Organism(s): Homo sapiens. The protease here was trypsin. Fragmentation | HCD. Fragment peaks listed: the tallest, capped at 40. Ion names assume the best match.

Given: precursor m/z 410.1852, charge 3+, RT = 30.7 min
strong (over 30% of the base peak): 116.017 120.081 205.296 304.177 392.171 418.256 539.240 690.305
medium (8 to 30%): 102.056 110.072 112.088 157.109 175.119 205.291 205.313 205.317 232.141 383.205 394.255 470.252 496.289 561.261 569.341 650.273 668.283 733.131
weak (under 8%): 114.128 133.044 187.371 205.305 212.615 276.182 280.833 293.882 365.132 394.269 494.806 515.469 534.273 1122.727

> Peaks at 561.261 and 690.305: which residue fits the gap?
The two peaks differ by 129.044; this matches glutamate (E), residue mass 129.043.

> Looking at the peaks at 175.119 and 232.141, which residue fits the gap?
Observed 57.022, residue mass 57.021, matched to glycine (G).

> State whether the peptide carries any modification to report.
Yes. Reportable: carbamidomethylation on C4 and carbamidomethylation on C7.

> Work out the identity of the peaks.
102.06,Imm-E
112.09,Imm-R-NH3
120.08,Imm-F
133.04,Imm-C(cam)
157.11,y1-H2O
175.12,y1
232.14,y2
276.18,a2
304.18,b2
392.17,y3
539.24,y4
561.26,b4
650.27,y5-H2O
668.28,y5
690.31,b5

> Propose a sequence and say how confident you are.
RFPC[Carbamidomethyl]EFC[Carbamidomethyl]GR
ID confidence: secure, 99%

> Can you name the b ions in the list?
b2, b4 and b5.